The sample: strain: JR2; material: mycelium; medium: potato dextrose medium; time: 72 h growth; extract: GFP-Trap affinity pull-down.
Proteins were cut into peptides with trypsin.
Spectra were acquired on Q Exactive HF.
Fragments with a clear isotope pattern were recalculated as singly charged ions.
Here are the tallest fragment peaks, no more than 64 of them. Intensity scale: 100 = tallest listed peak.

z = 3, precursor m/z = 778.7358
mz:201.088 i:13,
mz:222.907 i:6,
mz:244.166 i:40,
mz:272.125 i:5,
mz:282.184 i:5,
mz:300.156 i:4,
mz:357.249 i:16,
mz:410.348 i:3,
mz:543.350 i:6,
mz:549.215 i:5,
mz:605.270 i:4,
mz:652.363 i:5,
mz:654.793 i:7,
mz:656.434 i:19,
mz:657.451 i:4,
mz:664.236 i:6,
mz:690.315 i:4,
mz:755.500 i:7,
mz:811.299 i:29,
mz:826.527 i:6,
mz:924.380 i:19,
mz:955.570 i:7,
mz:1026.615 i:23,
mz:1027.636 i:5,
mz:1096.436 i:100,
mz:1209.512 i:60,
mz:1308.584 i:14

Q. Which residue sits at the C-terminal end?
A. K (lysine).

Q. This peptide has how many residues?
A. Length: 22 residues.

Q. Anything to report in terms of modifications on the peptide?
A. Yes, namely cyclisation to pyroglutamate on the N-terminus.

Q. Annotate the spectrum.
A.
AE internal 201.088
y2 244.166
AEA internal 272.125
VAE internal 300.156
y3 357.249
y5 543.350
b5 549.215
b11²⁺ 605.270
b12²⁺ 654.793
y6 656.434
b6 664.236
b13²⁺ 690.315
y7 755.500
b7 811.299
y8 826.527
b8 924.380
y9 955.570
y10 1026.615
b10 1096.436
b11 1209.512
b12 1308.584

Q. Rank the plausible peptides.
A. (-17.03)-QNGHEDFLGDLVAEAVLSVLPK
Confidence in the match: 0.99

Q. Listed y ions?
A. y2, y3, y5, y6, y7, y8, y9 and y10.